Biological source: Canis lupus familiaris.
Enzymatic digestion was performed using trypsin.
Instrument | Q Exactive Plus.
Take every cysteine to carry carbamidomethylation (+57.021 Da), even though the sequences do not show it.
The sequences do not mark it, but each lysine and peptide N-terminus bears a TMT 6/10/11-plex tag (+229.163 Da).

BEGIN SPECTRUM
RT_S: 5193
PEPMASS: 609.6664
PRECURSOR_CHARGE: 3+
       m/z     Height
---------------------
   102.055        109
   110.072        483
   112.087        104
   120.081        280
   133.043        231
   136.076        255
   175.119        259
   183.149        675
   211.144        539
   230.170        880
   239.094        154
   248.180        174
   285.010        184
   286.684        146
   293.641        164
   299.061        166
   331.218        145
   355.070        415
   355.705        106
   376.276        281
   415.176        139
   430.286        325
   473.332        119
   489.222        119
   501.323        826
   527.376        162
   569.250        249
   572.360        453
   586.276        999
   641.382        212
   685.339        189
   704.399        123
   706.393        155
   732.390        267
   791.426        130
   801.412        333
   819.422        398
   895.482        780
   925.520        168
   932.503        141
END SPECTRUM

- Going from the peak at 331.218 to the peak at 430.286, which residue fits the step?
  Observed 99.068, residue mass 99.068, matched to valine (V).

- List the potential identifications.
  TVAACSLPIVPGPCR - very strong, 99%

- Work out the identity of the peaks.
  586.276 -> y5; 230.170 -> intact tag; 501.323 -> b3; 895.482 -> y8; 183.149 -> LP-CO internal; 211.144 -> LP internal; 572.360 -> b4; 819.422 -> b6; 801.412 -> b6-H2O; 430.286 -> b2; 732.390 -> b5; 175.119 -> y1; 569.250 -> y5-NH3; 133.043 -> imm C(cam); 685.339 -> y6; 293.641 -> y5^2+; 331.218 -> b1; 932.503 -> b7; 415.176 -> y3-NH3; 791.426 -> a6; 704.399 -> a5; 473.332 -> a3; 489.222 -> y4; 112.087 -> imm R-NH3

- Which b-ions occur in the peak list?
  b1, b2, b3, b4, b5, b6 and b7.

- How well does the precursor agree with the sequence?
  From the calculated m/z, 609.6655, an error of +1.5 ppm follows.